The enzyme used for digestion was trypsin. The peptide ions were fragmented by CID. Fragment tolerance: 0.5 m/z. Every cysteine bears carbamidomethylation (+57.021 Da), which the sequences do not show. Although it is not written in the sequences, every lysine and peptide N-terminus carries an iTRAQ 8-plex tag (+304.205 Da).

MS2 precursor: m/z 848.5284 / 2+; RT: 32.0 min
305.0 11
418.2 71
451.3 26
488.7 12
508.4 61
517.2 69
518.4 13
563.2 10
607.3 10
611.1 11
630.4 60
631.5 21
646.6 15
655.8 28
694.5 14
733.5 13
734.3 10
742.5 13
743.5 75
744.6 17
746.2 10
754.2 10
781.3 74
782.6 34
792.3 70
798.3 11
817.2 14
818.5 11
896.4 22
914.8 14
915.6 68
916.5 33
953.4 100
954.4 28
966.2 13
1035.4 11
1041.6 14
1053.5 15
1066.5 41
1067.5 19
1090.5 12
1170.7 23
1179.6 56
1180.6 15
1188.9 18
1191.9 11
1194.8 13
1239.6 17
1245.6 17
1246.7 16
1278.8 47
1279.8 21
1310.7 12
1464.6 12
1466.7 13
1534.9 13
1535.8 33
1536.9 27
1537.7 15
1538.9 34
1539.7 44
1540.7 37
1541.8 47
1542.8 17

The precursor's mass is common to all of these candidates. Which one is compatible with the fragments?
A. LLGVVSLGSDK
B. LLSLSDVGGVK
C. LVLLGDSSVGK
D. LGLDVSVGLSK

C (LVLLGDSSVGK). Match counts for b and y ions: 4 for A, 6 for B, 17 for C and 5 for D.

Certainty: 99%
Peak annotations: 418.2 = b1, 451.3 = y1, 508.4 = y2, 517.2 = b2, 518.4 = b2 M+1, 607.3 = y3, 630.4 = b3, 631.5 = b3 M+1, 694.5 = y4, 743.5 = b4, 744.6 = b4 M+1, 781.3 = y5, 896.4 = y6, 915.6 = b6, 916.5 = b6 M+1, 953.4 = y7, 954.4 = y7 M+1, 1066.5 = y8, 1067.5 = y8 M+1, 1170.7 = b9-H2O, 1179.6 = y9, 1180.6 = y9 M+1, 1245.6 = b10, 1246.7 = b10 M+1, 1278.8 = y10, 1279.8 = y10 M+1